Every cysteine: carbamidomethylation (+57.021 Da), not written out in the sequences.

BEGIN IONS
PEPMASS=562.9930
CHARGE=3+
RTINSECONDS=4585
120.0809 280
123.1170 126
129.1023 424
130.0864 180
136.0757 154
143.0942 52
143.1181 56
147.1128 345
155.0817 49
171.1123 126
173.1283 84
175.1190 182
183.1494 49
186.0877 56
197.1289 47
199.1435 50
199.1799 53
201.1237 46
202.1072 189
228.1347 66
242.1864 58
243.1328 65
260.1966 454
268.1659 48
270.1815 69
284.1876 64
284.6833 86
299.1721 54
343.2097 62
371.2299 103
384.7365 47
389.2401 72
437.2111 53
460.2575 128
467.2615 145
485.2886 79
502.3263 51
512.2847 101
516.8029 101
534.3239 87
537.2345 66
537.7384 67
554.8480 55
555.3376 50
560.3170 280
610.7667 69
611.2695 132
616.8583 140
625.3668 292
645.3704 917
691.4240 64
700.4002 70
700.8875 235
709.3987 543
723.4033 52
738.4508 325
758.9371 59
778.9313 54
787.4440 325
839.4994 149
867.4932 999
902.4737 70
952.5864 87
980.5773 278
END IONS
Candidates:
* LGVQGLSISGYLRPAR 99%
Molecular formula: C75H127N23O21
Precursor mass error: -0.3 ppm
Explained intensity: 37%
Bonds covered: 10 of 15
Observed mass: 1685.957 Da
Stretches of unproven order: S9-R13, P14-A15
Peak annotations: [(175.1190, "y1"), (343.2097, "y3"), (460.2575, "y8^2+"), (516.8029, "y9^2+"), (560.3170, "y10^2+"), (616.8583, "y11^2+"), (645.3704, "y12^2+"), (709.3987, "y13^2+"), (758.9371, "y14^2+"), (787.4440, "y15^2+"), (171.1123, "b2"), (270.1815, "b3"), (700.4002, "y13-H2O^2+"), (700.8875, "y13-NH3^2+"), (778.9313, "y15-NH3^2+"), (143.1181, "a2"), (242.1864, "a3"), (299.1721, "int. QGL"), (371.2299, "int. GLSI"), (136.0757, "Y immonium")]

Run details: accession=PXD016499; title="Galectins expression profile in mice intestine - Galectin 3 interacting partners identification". This one is from Mus musculus. Sample conditions: strain: C57BL/6; material: jejunum enterocytes. Protease used: trypsin. Ion dissociation was performed by HCD.